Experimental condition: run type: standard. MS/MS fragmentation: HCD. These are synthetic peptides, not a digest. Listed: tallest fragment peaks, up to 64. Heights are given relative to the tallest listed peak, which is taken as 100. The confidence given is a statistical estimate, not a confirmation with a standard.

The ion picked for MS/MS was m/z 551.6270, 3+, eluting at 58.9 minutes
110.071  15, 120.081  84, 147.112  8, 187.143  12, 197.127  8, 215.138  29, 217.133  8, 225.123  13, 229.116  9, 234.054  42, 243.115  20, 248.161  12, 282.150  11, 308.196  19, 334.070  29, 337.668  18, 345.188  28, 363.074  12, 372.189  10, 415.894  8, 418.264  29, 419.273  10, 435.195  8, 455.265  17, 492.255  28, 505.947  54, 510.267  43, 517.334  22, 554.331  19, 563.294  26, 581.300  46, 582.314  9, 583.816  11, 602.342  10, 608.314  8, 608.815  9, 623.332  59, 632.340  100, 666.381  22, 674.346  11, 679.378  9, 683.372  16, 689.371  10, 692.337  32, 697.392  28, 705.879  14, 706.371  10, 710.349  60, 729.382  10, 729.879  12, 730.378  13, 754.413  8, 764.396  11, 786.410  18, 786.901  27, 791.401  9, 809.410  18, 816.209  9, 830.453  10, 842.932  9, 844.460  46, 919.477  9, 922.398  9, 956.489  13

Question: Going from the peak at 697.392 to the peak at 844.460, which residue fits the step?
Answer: The gap is 147.068, which matches phenylalanine (F), residue mass 147.068.

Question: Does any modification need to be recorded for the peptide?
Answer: No, none.

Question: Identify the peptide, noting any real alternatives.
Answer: ELFPPLFVEAFTSR
How sure: 0.99
Other possibilities: n/a

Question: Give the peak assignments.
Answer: 120.081 = imm(F), 215.138 = a2, 225.123 = b2-H2O, 229.116 = int VE, 282.150 = y5-H2O 2+, 308.196 = int PPL, 345.188 = y3-H2O, 372.189 = b3-H2O, 455.265 = int LFPP, 492.255 = y4-H2O, 510.267 = y4, 554.331 = int PPLFV, 563.294 = y5-H2O, 581.300 = y5, 583.816 = y10 2+, 623.332 = y11-H2O 2+, 632.340 = y11 2+, 679.378 = b6-H2O, 683.372 = int PPLFVE, 692.337 = y6-H2O, 697.392 = b6, 705.879 = y12 2+, 710.349 = y6, 791.401 = y7-H2O, 809.410 = y7, 844.460 = b7, 956.489 = y8

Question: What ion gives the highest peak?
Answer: m/z 632.340 is assigned as y11 2+, that is, the last 11 residues (PPLFVEAFTSR), charge 2+.

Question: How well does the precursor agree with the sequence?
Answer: Calculated m/z: 551.6276; error: -1.1 ppm.